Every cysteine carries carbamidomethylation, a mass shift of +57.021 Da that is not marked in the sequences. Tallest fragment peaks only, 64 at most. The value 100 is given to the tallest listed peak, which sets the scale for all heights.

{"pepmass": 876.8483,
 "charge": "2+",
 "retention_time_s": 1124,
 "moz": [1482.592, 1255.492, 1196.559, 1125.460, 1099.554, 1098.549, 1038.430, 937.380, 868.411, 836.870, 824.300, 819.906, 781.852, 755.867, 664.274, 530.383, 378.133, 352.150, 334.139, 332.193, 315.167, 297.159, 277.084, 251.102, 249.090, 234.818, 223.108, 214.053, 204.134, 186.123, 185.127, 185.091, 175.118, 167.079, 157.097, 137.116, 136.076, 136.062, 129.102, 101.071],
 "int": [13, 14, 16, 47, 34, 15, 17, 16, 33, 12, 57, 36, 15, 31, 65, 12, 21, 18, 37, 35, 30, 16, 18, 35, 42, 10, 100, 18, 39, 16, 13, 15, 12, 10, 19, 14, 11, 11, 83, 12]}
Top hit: SYTM[Oxidation]ESTLCGCDQGK [secure]
Mods: oxidation on M4 | Calculated mass: 1751.6801 Da | Mass error: +1.1 ppm | Protein match: Cytosolic carboxypeptidase 1 (AGTPBP1, Q9UPW5) | Neutral mass: 1751.682 Da | Order taken from the database: S1-Y2, M4-E5, G10-D12, G14-K15
Annotated peaks: 204.13 = y2 +GK, 332.19 = y3 +Q, 664.27 = y6 +GCD, 824.30 = y7 +C, 937.38 = y8 +L, 1038.43 = y9 +T, 1125.46 = y10 +S, 251.10 = b2 +SY, 352.15 = b3 +T, 129.10 = y1-18, 186.12 = y2-18, 315.17 = y3-17, 334.14 = b3-18, 223.11 = a2, 249.09 = int(TM[Oxidation]), 277.08 = int(M[Oxidation]E), 378.13 = int(TM[Oxidation]E), 101.07 = immonium Q, 136.08 = immonium Y

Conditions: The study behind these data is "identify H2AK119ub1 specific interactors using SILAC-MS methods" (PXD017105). This one is from Homo sapiens. The sample: strain: HEK293T; material: nuclear extract pull-down; extract: mononucleosome pull-down, in-gel digest; bait: H2AK119ub1 mononucleosome and unmodified H2A mononucleosome mixed. Digestion protease: trypsin. Instrument: Q Exactive, HCD.